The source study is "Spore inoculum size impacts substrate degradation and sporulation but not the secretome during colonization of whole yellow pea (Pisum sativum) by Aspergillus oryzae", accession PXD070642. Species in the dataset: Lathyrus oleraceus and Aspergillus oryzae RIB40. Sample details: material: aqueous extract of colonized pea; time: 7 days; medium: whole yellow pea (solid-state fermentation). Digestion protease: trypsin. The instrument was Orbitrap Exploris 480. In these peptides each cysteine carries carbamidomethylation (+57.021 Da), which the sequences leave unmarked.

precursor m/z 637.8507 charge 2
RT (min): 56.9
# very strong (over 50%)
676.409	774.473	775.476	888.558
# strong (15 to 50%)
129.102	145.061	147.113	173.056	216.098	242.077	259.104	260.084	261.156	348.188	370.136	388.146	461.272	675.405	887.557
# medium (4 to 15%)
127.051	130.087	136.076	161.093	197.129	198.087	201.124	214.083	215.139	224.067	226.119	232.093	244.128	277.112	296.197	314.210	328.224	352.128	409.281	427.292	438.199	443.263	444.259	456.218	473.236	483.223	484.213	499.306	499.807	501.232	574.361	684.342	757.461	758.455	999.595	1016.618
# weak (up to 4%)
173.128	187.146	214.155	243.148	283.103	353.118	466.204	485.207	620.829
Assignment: DGSQIVTILSNK (99%)
Calculated monoisotopic mass: 1273.6878 Da | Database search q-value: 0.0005 | Observed mass: 1273.687 Da | Termini: one end was not made by the enzyme
Peak labels: y1 at 147.113; y2 at 261.156; y3 at 348.188; y4 at 461.272; y5 at 574.361; y6 at 675.405; y7 at 774.473; y8 at 887.557; b2 at 173.056; b4 at 388.146; b5 at 501.232; y1-H2O at 129.102; y1-NH3 at 130.087; y2-NH3 at 244.128; y4-H2O at 443.263; y9-H2O^2 at 499.306; b3-H2O at 242.077; b4-H2O at 370.136; b5-H2O at 483.223; a2 at 145.061; a3 at 232.093; a5 at 473.236; int(VT-CO) at 173.128; int(TI-CO) at 187.146; int(TI-H2O) at 197.129; int(SQ-H2O) at 198.087; int(VT) at 201.124; int(TI) at 215.139; int(SQ) at 216.098; int(IVT-H2O) at 296.197; int(IVT) at 314.210; int(TIL) at 328.224; int(IVTI) at 427.292